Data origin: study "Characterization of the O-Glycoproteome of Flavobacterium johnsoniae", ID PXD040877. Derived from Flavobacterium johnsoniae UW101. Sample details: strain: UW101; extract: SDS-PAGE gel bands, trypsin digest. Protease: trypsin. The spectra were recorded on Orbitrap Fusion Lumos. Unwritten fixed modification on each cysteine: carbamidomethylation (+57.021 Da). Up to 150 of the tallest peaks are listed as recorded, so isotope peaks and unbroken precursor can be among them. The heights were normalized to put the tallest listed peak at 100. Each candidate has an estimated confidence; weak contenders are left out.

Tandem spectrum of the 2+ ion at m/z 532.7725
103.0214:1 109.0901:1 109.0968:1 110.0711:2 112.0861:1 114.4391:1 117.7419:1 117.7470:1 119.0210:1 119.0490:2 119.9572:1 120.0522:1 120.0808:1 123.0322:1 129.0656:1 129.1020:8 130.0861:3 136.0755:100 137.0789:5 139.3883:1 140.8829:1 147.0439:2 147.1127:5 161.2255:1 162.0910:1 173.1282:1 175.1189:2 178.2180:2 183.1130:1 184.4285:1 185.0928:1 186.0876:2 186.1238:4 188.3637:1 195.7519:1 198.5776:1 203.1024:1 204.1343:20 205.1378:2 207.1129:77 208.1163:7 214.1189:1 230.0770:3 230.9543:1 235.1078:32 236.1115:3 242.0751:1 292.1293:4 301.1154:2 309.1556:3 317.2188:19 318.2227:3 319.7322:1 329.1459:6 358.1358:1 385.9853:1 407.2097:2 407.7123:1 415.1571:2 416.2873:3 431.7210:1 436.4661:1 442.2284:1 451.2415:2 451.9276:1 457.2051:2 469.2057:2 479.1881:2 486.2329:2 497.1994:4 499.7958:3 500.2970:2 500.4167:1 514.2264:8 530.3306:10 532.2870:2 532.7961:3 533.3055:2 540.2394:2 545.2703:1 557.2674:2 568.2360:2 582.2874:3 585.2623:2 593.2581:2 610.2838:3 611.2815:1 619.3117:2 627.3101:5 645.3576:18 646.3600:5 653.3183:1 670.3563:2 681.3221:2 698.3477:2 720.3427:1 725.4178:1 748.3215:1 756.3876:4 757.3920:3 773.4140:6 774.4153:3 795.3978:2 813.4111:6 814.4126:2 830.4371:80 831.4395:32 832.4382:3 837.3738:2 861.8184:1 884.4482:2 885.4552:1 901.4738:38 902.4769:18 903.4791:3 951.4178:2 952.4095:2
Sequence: YAGQDNVLGK (0.99)
PTMs: none; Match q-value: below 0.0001; Organism: Flavobacterium johnsoniae; Residues whose order the peaks leave open: none
Fragment ions: {"129.07": "int. AG", "129.10": "y1-H2O", "130.09": "y1-NH3", "136.08": "imm(Y)", "137.08": "imm(Y) iso1", "147.11": "y1", "186.09": "int. GQ", "186.12": "y2-H2O", "204.13": "y2", "205.14": "y2 iso1", "207.11": "a2", "208.12": "a2 iso1", "214.12": "int. NV", "230.08": "int. DN", "235.11": "b2", "236.11": "b2 iso1", "292.13": "b3", "301.12": "int. GQD", "317.22": "y3", "318.22": "y3 iso1", "329.15": "int. DNV", "358.14": "int. QDN", "407.21": "y8-NH3 2+", "407.71": "y8-NH3 2+ iso1", "415.16": "int. GQDN", "416.29": "y4", "442.23": "int. DNVL", "451.24": "y9 2+", "457.21": "int. QDNV", "530.33": "y5", "645.36": "y6", "646.36": "y6 iso1", "748.32": "b7", "756.39": "y7-NH3", "757.39": "y7-NH3 iso1", "773.41": "y7", "774.42": "y7 iso1", "813.41": "y8-NH3", "814.41": "y8-NH3 iso1", "830.44": "y8", "831.44": "y8 iso1", "832.44": "y8 iso2", "884.45": "y9-NH3", "885.46": "y9-NH3 iso1", "901.47": "y9", "902.48": "y9 iso1", "903.48": "y9 iso2"}